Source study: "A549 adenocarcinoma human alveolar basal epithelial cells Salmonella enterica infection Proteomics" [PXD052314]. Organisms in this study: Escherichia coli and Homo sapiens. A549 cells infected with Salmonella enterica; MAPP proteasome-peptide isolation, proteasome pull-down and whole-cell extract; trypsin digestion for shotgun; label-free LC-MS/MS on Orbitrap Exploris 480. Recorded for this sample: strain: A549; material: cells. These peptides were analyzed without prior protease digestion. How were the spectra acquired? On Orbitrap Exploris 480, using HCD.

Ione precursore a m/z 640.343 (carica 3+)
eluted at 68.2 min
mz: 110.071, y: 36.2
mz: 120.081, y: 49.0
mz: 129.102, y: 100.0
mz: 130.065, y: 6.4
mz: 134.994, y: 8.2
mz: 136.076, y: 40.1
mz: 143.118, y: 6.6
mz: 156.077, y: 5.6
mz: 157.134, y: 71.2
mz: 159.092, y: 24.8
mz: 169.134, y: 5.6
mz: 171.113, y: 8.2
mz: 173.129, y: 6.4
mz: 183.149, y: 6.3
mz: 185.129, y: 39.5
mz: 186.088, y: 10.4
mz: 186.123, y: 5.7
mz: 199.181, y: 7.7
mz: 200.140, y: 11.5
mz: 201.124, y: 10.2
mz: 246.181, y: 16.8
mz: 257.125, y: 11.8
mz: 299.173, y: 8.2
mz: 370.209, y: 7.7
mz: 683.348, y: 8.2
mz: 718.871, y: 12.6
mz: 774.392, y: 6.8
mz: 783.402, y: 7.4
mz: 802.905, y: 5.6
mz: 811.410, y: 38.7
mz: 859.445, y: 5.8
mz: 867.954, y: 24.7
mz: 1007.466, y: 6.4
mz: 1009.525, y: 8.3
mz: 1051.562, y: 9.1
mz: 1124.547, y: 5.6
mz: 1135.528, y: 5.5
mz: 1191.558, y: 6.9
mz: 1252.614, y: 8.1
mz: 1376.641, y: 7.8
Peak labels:
157.134 a2
136.076 imm. Y
185.129 b2
811.410 y14++
159.092 imm. W
867.954 y15++
246.181 y2
718.871 y12++
257.125 internal GQA
186.088 internal GQ
1009.525 y8
683.348 y11++
171.113 internal LG
299.173 internal LGQ
1252.614 y10
370.209 internal LGQA
774.392 y13-NH3++
143.118 internal LG-CO
859.445 y15-NH3++
802.905 y14-NH3++
1124.547 y9
Proposed peptide: ALLGQALQDSRNYGWKV (confidence 99%)
PTMs: none
Elemental formula: C86H135N25O25
Calculated monoisotopic mass: 1918.0061 Da
Backbone bonds with an ion: 8 of 16
Protein: Thioredoxin reductase 1, cytoplasmic (TXNRD1, Q16881)
Protein positions: 224-240
Neutral mass: 1918.007 Da
Residues the ladder does not order: A1-L2, G4-Q5, S10-W15, K16-V17